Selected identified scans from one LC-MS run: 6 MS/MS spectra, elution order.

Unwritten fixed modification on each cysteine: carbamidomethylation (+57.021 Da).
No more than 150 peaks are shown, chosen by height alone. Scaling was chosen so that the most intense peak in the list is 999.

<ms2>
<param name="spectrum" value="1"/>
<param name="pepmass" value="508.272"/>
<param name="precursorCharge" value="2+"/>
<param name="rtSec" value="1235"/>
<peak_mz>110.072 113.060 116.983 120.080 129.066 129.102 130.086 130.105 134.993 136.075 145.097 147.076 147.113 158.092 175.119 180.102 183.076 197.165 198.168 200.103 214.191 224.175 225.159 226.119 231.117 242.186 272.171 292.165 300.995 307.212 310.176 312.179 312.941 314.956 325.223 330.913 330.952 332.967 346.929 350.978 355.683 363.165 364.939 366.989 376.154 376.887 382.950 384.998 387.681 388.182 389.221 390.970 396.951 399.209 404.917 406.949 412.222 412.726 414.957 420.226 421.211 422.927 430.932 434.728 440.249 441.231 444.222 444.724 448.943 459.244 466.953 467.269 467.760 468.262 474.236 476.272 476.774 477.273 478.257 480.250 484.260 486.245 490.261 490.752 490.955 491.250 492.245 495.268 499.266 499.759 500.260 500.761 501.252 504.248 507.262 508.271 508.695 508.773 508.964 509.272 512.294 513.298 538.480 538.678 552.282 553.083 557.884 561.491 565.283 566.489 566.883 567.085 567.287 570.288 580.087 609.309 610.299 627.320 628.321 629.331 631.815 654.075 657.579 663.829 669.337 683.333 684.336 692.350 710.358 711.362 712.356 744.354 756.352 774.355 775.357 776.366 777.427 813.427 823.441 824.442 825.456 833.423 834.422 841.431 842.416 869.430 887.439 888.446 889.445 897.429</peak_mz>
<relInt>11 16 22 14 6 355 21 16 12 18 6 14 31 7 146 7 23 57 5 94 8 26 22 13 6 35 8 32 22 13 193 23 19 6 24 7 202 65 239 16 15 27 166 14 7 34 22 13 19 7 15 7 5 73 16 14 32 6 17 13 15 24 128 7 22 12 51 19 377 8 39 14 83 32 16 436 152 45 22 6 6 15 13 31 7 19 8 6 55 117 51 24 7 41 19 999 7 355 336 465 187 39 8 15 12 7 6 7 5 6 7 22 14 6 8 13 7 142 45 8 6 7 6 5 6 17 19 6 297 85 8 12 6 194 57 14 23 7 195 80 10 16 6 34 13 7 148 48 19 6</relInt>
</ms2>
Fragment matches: 175.12 -> y1 +R, 312.18 -> y2 +H, 399.21 -> y3 +S, 512.29 -> y4 +L, 627.32 -> y5 +D, 774.36 -> y6 +M(ox), 387.68 -> y6^2, 887.44 -> y7 +L, 444.22 -> y7^2, 242.19 -> b2 +KL, 389.22 -> b3 +M(ox), 504.25 -> b4 +D, 421.21 -> b7^2 +LSH, 158.09 -> y1-NH3, 495.27 -> y4-NH3, 609.31 -> y5-H2O, 610.30 -> y5-NH3, 710.36 -> y6-CH4SO, 355.68 -> y6-CH4SO^2, 823.44 -> y7-CH4SO, 869.43 -> y7-H2O, 412.22 -> y7-CH4SO^2, 224.18 -> b2-H2O, 225.16 -> b2-NH3, 325.22 -> b3-CH4SO, 440.25 -> b4-CH4SO, 777.43 -> b7-CH4SO, 214.19 -> a2, 476.27 -> prec-CH4SO^2, 499.27 -> prec-H2O^2, 499.76 -> prec-NH3^2, 508.27 -> prec^2, 376.15 -> internal LM(ox)D, 110.07 -> imm. H, 388.18 -> y6^2 13C, 412.73 -> y7-CH4SO^2 13C, 444.72 -> y7^2 13C, 476.77 -> prec-CH4SO^2 13C, 477.27 -> prec-CH4SO^2 13C2, 500.26 -> prec-NH3^2 13C, 500.76 -> prec-NH3^2 13C2, 508.77 -> prec^2 13C, 513.30 -> y4 13C, 628.32 -> y5 13C, 711.36 -> y6-CH4SO 13C, 775.36 -> y6 13C, 776.37 -> y6 13C2, 824.44 -> y7-CH4SO 13C, 888.45 -> y7 13C, 889.45 -> y7 13C2
Rank 1: KLM(ox)DLSHR
Certainty: very high, 99%

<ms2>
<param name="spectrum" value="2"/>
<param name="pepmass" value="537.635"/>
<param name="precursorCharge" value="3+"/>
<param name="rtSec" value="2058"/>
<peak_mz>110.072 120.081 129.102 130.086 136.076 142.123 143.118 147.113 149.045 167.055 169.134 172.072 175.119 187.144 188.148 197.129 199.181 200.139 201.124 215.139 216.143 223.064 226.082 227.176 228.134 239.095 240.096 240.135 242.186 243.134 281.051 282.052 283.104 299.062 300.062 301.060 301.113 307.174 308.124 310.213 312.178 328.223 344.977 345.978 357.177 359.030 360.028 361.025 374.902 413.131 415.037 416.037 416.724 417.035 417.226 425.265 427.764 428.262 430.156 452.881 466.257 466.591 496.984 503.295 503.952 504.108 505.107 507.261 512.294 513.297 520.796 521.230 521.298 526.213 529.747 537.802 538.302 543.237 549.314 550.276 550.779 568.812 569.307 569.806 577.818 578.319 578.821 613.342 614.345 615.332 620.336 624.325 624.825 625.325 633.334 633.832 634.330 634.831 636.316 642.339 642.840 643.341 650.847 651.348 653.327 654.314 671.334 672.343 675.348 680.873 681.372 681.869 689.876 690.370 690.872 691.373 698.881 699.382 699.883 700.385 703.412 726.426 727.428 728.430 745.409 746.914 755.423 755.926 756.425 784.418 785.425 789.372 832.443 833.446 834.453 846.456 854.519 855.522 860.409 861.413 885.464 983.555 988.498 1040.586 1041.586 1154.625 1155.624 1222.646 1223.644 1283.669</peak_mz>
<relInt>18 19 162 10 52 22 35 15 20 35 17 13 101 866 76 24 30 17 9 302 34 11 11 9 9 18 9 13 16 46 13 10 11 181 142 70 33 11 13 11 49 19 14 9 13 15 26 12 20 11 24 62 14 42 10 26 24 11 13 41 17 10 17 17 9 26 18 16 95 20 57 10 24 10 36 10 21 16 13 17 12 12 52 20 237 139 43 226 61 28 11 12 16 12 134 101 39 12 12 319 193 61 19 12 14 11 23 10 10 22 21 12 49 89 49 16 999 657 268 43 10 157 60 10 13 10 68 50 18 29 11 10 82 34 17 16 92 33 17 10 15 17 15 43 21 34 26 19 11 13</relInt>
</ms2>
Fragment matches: 175.12 -> y1 +R, 312.18 -> y2 +H, 425.27 -> y3 +L, 512.29 -> y4 +S, 613.34 -> y5 +T, 307.17 -> y5^2, 726.43 -> y6 +I, 854.52 -> y7 +K, 427.76 -> y7^2, 983.56 -> y8 +E, 1040.59 -> y9 +G, 520.80 -> y9^2, 1154.63 -> y10 +N, 577.82 -> y10^2, 1283.67 -> y11 +E, 642.34 -> y11^2, 698.88 -> y12^2 +I, 466.26 -> y12^3, 755.42 -> y13^2 +L, 503.95 -> y13^3, 215.14 -> b2 +TL, 328.22 -> b3 +I, 885.46 -> b8, 568.81 -> y10-H2O^2, 569.31 -> y10-NH3^2, 633.33 -> y11-H2O^2, 689.88 -> y12-H2O^2, 690.37 -> y12-NH3^2, 746.91 -> y13-NH3^2, 197.13 -> b2-H2O, 310.21 -> b3-H2O, 187.14 -> a2, 172.07 -> internal NG, 199.18 -> internal LI-CO, 201.12 -> internal SL, 227.18 -> internal LI, 242.19 -> internal KI, 243.13 -> internal IE, 283.10 -> internal ENG-H2O, 301.11 -> internal ENG, 357.18 -> internal IEN, 430.16 -> internal ENGE, 110.07 -> imm. H, 188.15 -> a2 13C, 216.14 -> b2 13C, 428.26 -> y7^2 13C, 466.59 -> y12^3 13C, 513.30 -> y4 13C, 521.30 -> y9^2 13C, 569.81 -> y10-NH3^2 13C, 578.32 -> y10^2 13C, 578.82 -> y10^2 13C2, 614.35 -> y5 13C, 633.83 -> y11-H2O^2 13C, 634.33 -> y11-H2O^2 13C2, 634.83 -> y11-H2O^2 13C3, 642.84 -> y11^2 13C, 643.34 -> y11^2 13C2, 690.87 -> y12-NH3^2 13C, 691.37 -> y12-NH3^2 13C2, 699.38 -> y12^2 13C, 699.88 -> y12^2 13C2, 700.39 -> y12^2 13C3, 727.43 -> y6 13C, 728.43 -> y6 13C2, 755.93 -> y13^2 13C, 756.43 -> y13^2 13C2, 855.52 -> y7 13C, 1041.59 -> y9 13C, 1155.62 -> y10 13C
Rank 1: TLIENGEKITSLHR
Certainty: very high, 99%

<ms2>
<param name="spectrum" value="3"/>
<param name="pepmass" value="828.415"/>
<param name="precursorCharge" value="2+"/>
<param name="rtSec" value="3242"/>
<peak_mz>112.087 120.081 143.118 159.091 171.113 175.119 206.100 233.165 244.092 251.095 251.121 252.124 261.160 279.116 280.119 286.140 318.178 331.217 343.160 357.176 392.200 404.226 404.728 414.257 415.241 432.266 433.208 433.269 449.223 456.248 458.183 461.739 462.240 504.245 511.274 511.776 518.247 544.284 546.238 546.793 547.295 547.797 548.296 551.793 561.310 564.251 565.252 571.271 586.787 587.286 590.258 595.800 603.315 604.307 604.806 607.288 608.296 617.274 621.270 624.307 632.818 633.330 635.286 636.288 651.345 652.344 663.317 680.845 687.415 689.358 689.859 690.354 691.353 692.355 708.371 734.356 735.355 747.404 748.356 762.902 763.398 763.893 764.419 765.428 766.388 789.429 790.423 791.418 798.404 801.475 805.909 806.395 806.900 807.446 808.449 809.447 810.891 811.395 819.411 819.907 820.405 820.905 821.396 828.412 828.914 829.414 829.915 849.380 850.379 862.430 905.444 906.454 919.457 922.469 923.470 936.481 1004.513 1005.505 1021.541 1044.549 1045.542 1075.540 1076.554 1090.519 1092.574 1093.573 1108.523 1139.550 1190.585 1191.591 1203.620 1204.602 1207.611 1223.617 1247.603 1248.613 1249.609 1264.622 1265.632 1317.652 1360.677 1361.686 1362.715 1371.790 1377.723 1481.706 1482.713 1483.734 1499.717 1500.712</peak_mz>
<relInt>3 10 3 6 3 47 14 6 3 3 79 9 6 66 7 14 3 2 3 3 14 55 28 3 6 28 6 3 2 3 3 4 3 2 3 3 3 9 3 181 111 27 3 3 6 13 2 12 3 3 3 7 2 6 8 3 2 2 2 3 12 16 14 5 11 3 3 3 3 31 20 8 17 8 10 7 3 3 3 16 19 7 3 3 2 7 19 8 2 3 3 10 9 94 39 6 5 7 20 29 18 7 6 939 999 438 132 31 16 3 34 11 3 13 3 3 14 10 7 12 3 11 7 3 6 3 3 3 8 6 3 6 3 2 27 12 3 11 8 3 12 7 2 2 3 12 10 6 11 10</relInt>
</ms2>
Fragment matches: 175.12 -> y1 +R, 331.22 -> y2 +R, 432.27 -> y3 +T, 561.31 -> y4 +E, 708.37 -> y5 +F, 807.45 -> y6 +V, 922.47 -> y7 +D, 461.74 -> y7^2, 1021.54 -> y8 +V, 511.27 -> y8^2, 1092.57 -> y9 +A, 546.79 -> y9^2, 1207.61 -> y10 +D, 604.31 -> y10^2, 1264.62 -> y11 +G, 632.82 -> y11^2, 1377.72 -> y12 +L, 689.36 -> y12^2, 762.90 -> y13^2 +F, 279.12 -> b2 +MF, 392.20 -> b3 +L, 449.22 -> b4 +G, 564.25 -> b5 +D, 635.29 -> b6 +A, 734.36 -> b7 +V, 849.38 -> b8 +D, 1481.71 -> b13, 414.26 -> y3-H2O, 415.24 -> y3-NH3, 544.28 -> y4-NH3, 691.35 -> y5-NH3, 789.43 -> y6-H2O, 790.42 -> y6-NH3, 905.44 -> y7-NH3, 1004.51 -> y8-NH3, 1075.54 -> y9-NH3, 1190.59 -> y10-NH3, 595.80 -> y10-NH3^2, 1247.60 -> y11-NH3, 624.31 -> y11-NH3^2, 1360.68 -> y12-NH3, 680.85 -> y12-NH3^2, 546.24 -> b5-H2O, 617.27 -> b6-H2O, 251.12 -> a2, 607.29 -> a6, 819.41 -> prec-H2O^2, 819.91 -> prec-NH3^2, 828.41 -> prec^2, 143.12 -> internal LG-CO, 171.11 -> internal LG, 233.17 -> internal FL-CO, 244.09 -> internal GDA, 261.16 -> internal FL, 286.14 -> internal LGD, 318.18 -> internal FLG, 343.16 -> internal GDAV, 357.18 -> internal LGDA, 433.21 -> internal FLGD, 112.09 -> imm. R-NH3, 120.08 -> imm. F, 252.12 -> a2 13C, 280.12 -> b2 13C, 433.27 -> y3 13C, 462.24 -> y7^2 13C, 511.78 -> y8^2 13C, 547.30 -> y9^2 13C, 547.80 -> y9^2 13C2, 548.30 -> y9^2 13C3, 565.25 -> b5 13C, 604.81 -> y10^2 13C, 608.30 -> a6 13C, 636.29 -> b6 13C, 689.86 -> y12^2 13C, 692.36 -> y5-NH3 13C, 735.36 -> b7 13C, 763.40 -> y13^2 13C, 763.89 -> y13^2 13C2, 808.45 -> y6 13C, 809.45 -> y6 13C2, 820.41 -> prec-NH3^2 13C, 820.91 -> prec-NH3^2 13C2, 828.91 -> prec^2 13C, 829.41 -> prec^2 13C2, 829.92 -> prec^2 13C3, 850.38 -> b8 13C, 906.45 -> y7-NH3 13C, 923.47 -> y7 13C, 1093.57 -> y9 13C, 1191.59 -> y10-NH3 13C, 1248.61 -> y11-NH3 13C, 1249.61 -> y11-NH3 13C2, 1265.63 -> y11 13C, 1361.69 -> y12-NH3 13C, 1482.71 -> b13 13C
Rank 1: MFLGDAVDVFETRR
Certainty: very high, 99%

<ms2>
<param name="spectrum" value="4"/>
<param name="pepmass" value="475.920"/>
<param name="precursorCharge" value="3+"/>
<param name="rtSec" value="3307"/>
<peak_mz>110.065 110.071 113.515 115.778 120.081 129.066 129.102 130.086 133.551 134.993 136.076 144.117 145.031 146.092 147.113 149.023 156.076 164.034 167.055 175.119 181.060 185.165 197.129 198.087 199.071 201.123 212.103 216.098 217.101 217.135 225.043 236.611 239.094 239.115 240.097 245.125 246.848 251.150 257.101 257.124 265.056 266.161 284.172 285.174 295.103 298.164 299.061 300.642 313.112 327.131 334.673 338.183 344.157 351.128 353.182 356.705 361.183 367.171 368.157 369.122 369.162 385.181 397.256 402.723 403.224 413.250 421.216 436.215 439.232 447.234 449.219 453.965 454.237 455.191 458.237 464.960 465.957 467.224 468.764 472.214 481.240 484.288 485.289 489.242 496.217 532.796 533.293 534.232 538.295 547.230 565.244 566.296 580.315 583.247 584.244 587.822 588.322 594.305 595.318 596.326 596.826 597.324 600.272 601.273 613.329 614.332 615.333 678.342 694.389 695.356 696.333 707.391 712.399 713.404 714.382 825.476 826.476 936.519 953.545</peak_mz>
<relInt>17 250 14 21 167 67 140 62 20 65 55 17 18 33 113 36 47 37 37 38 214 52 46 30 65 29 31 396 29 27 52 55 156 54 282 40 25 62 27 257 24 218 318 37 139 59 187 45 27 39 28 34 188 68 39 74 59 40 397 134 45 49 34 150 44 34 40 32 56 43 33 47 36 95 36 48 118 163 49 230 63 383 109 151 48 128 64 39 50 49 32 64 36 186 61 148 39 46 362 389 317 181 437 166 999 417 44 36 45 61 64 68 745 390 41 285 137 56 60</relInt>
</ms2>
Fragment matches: 147.11 -> y1 +K, 284.17 -> y2 +H, 397.26 -> y3 +L, 484.29 -> y4 +S, 613.33 -> y5 +E, 712.40 -> y6 +V, 356.71 -> y6^2, 825.48 -> y7 +L, 413.25 -> y7^2, 953.55 -> y8 +Q, 216.10 -> b2 +SQ, 344.16 -> b3 +Q, 472.21 -> b4 +Q, 600.27 -> b5 +Q, 129.10 -> y1-H2O, 130.09 -> y1-NH3, 266.16 -> y2-H2O, 595.32 -> y5-H2O, 298.16 -> y5-H2O^2, 694.39 -> y6-H2O, 936.52 -> y8-NH3, 468.76 -> y8-NH3^2, 532.80 -> y9-NH3^2, 596.33 -> y10-H2O^2, 198.09 -> b2-H2O, 199.07 -> b2-NH3, 327.13 -> b3-NH3, 455.19 -> b4-NH3, 583.25 -> b5-NH3, 695.36 -> b6-H2O, 696.33 -> b6-NH3, 201.12 -> internal SL, 251.15 -> internal LH, 257.12 -> internal QQ, 338.18 -> internal SLH, 385.18 -> internal QQQ, 467.22 -> internal ESLH, 110.07 -> imm. H, 217.10 -> b2 13C, 285.17 -> y2 13C, 485.29 -> y4 13C, 533.29 -> y9-NH3^2 13C, 596.83 -> y10-H2O^2 13C, 597.32 -> y10-H2O^2 13C2, 601.27 -> b5 13C, 614.33 -> y5 13C, 615.33 -> y5 13C2, 713.40 -> y6 13C, 826.48 -> y7 13C
Rank 1: SQQQQLVESLHK isolated at M+1
Certainty: high, 90%

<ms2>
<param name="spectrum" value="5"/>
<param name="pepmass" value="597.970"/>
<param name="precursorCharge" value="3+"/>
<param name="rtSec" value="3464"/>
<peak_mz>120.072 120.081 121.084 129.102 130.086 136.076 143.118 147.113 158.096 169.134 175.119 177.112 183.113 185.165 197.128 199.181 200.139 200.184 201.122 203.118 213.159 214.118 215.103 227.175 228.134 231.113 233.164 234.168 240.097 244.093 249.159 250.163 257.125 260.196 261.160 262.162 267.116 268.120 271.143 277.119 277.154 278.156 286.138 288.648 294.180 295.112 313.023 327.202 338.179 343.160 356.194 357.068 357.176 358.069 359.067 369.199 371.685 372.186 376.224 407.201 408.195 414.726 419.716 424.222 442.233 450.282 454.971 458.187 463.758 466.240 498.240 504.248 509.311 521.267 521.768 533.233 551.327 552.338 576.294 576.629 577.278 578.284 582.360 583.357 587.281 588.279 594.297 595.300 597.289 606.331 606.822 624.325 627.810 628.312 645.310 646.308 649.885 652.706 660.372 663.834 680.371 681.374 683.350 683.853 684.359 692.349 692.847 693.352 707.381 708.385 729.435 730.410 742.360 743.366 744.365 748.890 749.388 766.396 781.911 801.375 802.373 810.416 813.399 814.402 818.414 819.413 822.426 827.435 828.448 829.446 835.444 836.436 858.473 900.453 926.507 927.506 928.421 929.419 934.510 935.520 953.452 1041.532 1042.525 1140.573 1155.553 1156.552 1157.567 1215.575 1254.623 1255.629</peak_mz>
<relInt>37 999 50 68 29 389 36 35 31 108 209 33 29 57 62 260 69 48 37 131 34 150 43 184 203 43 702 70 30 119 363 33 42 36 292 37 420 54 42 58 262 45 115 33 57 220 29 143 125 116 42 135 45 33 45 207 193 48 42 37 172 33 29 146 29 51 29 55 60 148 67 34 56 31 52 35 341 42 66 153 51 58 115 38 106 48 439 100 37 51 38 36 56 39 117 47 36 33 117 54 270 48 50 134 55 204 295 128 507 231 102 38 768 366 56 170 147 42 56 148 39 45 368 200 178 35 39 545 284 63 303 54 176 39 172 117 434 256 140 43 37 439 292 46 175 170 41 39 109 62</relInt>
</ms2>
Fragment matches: 175.12 -> y1 +R, 369.20 -> y3 +GH, 498.24 -> y4 +E, 645.31 -> y5 +F, 742.36 -> y6 +P, 371.69 -> y6^2, 813.40 -> y7 +A, 407.20 -> y7^2, 928.42 -> y8 +D, 1155.55 -> y10 +NL, 578.28 -> y10^2, 1254.62 -> y11 +V, 627.81 -> y11^2, 822.43 -> y14^2 +LYI, 261.16 -> b2 +FL, 424.22 -> b3 +Y, 233.16 -> a2, 327.20 -> internal IVN, 343.16 -> internal NLD, 376.22 -> internal YIV, 120.08 -> imm. F, 136.08 -> imm. Y, 121.08 -> imm. F 13C, 234.17 -> a2 13C, 262.16 -> b2 13C, 372.19 -> y6^2 13C, 628.31 -> y11^2 13C, 646.31 -> y5 13C, 743.37 -> y6 13C, 744.37 -> y6 13C2, 814.40 -> y7 13C, 929.42 -> y8 13C, 1156.55 -> y10 13C, 1255.63 -> y11 13C
Rank 1: FLYIVNLDAPFEGHR isolated at M+1
Certainty: high, 90%

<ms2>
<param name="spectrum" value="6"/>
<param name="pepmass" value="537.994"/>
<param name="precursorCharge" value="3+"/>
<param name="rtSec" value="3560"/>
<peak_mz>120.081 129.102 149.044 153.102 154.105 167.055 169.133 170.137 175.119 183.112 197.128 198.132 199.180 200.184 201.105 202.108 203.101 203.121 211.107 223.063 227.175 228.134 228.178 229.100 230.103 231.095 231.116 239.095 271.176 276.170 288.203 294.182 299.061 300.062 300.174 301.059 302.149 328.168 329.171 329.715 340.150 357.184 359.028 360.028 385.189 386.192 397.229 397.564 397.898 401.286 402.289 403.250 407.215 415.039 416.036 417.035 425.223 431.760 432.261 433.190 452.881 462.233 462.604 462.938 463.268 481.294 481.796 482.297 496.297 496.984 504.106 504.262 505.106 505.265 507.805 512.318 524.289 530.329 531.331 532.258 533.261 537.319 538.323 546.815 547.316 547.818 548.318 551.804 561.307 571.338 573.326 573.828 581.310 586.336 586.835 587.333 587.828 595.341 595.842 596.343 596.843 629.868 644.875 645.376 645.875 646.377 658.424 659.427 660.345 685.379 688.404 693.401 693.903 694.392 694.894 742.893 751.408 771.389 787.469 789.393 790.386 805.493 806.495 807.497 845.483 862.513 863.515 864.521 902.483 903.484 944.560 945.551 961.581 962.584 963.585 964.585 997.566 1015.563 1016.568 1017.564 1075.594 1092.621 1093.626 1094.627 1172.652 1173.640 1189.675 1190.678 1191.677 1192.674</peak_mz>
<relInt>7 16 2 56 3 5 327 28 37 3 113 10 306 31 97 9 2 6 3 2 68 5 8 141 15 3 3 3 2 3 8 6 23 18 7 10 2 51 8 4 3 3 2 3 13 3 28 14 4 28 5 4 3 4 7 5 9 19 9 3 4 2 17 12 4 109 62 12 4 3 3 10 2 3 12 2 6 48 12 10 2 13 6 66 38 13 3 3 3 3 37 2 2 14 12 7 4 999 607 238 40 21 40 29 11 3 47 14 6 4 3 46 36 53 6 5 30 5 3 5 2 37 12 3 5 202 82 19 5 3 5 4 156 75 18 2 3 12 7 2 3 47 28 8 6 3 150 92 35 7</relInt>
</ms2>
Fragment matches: 175.12 -> y1 +R, 288.20 -> y2 +L, 401.29 -> y3 +L, 530.33 -> y4 +E, 658.42 -> y5 +K, 329.72 -> y5^2, 805.49 -> y6 +F, 403.25 -> y6^2, 862.51 -> y7 +G, 431.76 -> y7^2, 961.58 -> y8 +V, 481.29 -> y8^2, 1092.62 -> y9 +M, 546.82 -> y9^2, 1189.68 -> y10 +P, 595.34 -> y10^2, 644.88 -> y11^2 +V, 693.40 -> y12^2 +P, 462.60 -> y12^3, 227.18 -> b2 +LI, 271.18 -> y2-NH3, 512.32 -> y4-H2O, 845.48 -> y7-NH3, 944.56 -> y8-NH3, 1075.59 -> y9-NH3, 1172.65 -> y10-NH3, 586.34 -> y10-H2O^2, 199.18 -> a2, 169.13 -> internal PV-CO, 197.13 -> internal PV, 201.11 -> internal PM-CO, 203.12 -> internal MV-CO, 229.10 -> internal PM, 231.12 -> internal MV, 276.17 -> internal FK, 294.18 -> internal PVP, 328.17 -> internal VPM, 385.19 -> internal PMVG, 425.22 -> internal PVPM, 432.26 -> internal VGFK, 462.23 -> internal GFKE, 524.29 -> internal PVPMV, 532.26 -> internal PMVGF, 581.31 -> internal PVPMVG, 120.08 -> imm. F, 170.14 -> internal PV-CO 13C, 198.13 -> internal PV 13C, 200.18 -> a2 13C, 202.11 -> internal PM-CO 13C, 228.18 -> b2 13C, 230.10 -> internal PM 13C, 329.17 -> internal VPM 13C, 386.19 -> internal PMVG 13C, 402.29 -> y3 13C, 462.94 -> y12^3 13C, 463.27 -> y12^3 13C2, 481.80 -> y8^2 13C, 482.30 -> y8^2 13C2, 531.33 -> y4 13C, 533.26 -> internal PMVGF 13C, 547.32 -> y9^2 13C, 547.82 -> y9^2 13C2, 548.32 -> y9^2 13C3, 586.84 -> y10-H2O^2 13C, 587.33 -> y10-H2O^2 13C2, 595.84 -> y10^2 13C, 596.34 -> y10^2 13C2, 596.84 -> y10^2 13C3, 645.38 -> y11^2 13C, 645.88 -> y11^2 13C2, 646.38 -> y11^2 13C3, 659.43 -> y5 13C, 693.90 -> y12^2 13C, 806.50 -> y6 13C, 807.50 -> y6 13C2, 863.52 -> y7 13C, 864.52 -> y7 13C2, 962.58 -> y8 13C, 963.59 -> y8 13C2, 964.59 -> y8 13C3, 1093.63 -> y9 13C, 1094.63 -> y9 13C2, 1190.68 -> y10 13C, 1191.68 -> y10 13C2, 1192.67 -> y10 13C3
Rank 1: LIPVPMVGFKELLR
Certainty: very high, 99%

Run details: The sample was sourced from Homo sapiens. Digested with trypsin. Precursors were fragmented using HCD.